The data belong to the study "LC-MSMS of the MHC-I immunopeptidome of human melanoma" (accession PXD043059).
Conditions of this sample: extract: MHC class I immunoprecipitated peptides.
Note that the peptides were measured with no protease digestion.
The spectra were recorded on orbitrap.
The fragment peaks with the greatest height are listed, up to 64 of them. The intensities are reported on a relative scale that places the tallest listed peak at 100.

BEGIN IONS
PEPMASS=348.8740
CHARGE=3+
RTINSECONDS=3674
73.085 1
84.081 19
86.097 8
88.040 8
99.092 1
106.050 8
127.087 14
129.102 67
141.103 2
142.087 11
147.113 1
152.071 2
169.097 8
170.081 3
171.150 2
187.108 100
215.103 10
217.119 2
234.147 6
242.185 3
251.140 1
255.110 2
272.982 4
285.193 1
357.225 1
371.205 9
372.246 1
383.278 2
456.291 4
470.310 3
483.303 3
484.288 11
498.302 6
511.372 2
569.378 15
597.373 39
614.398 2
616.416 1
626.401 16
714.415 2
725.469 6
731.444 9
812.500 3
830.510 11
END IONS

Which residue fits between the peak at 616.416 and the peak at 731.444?
A residue mass of 115.027, that of aspartate (D), matches the observed gap of 115.028.

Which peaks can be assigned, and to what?
* 106.050 = y1 +S
* 234.147 = y2 +K
* 616.416 = y5 +RIL
* 731.444 = y6 +D
* 830.510 = y7 +V
* 215.103 = b2 +DV
* 217.119 = y2-NH3
* 714.415 = y6-NH3
* 357.225 = y6-H2O++
* 812.500 = y7-H2O
* 456.291 = y8-H2O++
* 88.040 = a1
* 187.108 = a2
* 242.185 = int LK
* 371.205 = int VDR
* 383.278 = int RIL
* 484.288 = int VDRI
* 498.302 = int DRIL
* 511.372 = int RILK
* 84.081 = immonium K-NH3
* 86.097 = immonium L/I

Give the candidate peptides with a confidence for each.
DVVDRILKS
Est. probability: 0.99

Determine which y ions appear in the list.
y1, y2, y5, y6 and y7.

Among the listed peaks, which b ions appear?
b2.

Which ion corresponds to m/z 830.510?
Ion y7 is the peak at m/z 830.510: the last 7 residues (VDRILKS), charge 1+.